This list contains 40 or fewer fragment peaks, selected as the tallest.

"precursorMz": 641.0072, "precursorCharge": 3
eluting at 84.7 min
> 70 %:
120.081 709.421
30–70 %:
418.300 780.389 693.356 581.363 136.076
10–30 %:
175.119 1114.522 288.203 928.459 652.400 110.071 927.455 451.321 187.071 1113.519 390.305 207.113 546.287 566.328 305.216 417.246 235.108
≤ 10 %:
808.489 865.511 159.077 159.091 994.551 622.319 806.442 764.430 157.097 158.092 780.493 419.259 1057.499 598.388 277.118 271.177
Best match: [+304.2071]-IYAGVGEFSFEEIR
Reliability: firm, 99%
Other possibilities: none close
Formula: C83[13C]7H134N18[15N]2O26
Error: +2.3 ppm
Bonds covered: 13 of 13
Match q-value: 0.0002
Source protein: Mitotic checkpoint serine/threonine-protein kinase BUB1 beta (BUB1B, O60566)
Species: Homo sapiens
Observed mass: 1920.000 Da
Peaks accounted for: 120.08 -> imm(F), 136.08 -> imm(Y), 157.10 -> internal GV, 158.09 -> y1-NH3, 159.08 -> internal GE-CO, 175.12 -> y1, 187.07 -> internal GE, 207.11 -> internal YA-CO, 235.11 -> internal YA, 271.18 -> y2-NH3, 277.12 -> internal EF, 288.20 -> y2, 305.22 -> tag ion, 390.31 -> a1, 417.25 -> y3, 418.30 -> b1, 546.29 -> y4, 581.36 -> b2, 652.40 -> b3, 693.36 -> y5, 709.42 -> b4, 780.39 -> y6, 780.49 -> a5, 808.49 -> b5, 865.51 -> b6, 927.46 -> y7, 928.46 -> y7 isotope, 994.55 -> b7, 1113.52 -> y9

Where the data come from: Sample species: Homo sapiens. Experimental condition: material: cells. The protein sample was treated with trypsin for digestion. Spectra were acquired by HCD fragmentation.